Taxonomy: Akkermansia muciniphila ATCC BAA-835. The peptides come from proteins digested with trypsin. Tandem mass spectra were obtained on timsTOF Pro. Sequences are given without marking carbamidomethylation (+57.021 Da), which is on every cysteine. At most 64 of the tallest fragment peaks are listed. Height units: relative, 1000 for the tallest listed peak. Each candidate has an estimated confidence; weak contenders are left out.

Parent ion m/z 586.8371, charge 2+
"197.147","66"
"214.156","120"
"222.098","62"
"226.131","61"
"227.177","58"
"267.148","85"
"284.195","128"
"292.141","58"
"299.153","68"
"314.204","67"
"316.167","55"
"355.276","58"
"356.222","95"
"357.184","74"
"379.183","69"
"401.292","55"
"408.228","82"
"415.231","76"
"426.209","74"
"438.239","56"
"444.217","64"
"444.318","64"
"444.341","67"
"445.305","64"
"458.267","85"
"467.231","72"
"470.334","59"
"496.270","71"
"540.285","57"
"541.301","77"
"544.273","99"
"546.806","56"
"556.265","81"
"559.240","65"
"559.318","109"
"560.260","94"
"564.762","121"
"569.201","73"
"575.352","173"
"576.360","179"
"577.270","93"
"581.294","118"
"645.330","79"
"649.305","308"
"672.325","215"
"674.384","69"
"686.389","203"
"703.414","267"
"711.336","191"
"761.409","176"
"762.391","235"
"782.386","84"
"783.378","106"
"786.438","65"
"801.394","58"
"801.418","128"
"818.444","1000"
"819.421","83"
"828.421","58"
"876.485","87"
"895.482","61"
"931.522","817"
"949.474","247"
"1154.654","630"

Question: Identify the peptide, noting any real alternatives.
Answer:
1) QIIDQMALLK: 0.99

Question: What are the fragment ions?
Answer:
444.318 y4
575.352 y5
703.414 y6
818.444 y7
931.522 y8
686.389 y6-NH3
801.418 y7-NH3
581.294 b5-NH3
711.336 b6-H2O
782.386 b7-H2O
783.378 b7-NH3
895.482 b8-H2O
214.156 a2
316.167 internal MAL

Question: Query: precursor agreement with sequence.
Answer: The theoretical m/z is 586.8390, which gives an error of -3.3 ppm.

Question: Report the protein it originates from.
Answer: beta-N-acetylhexosaminidase (Amuc_0369, B2UN02), residues 187 to 196.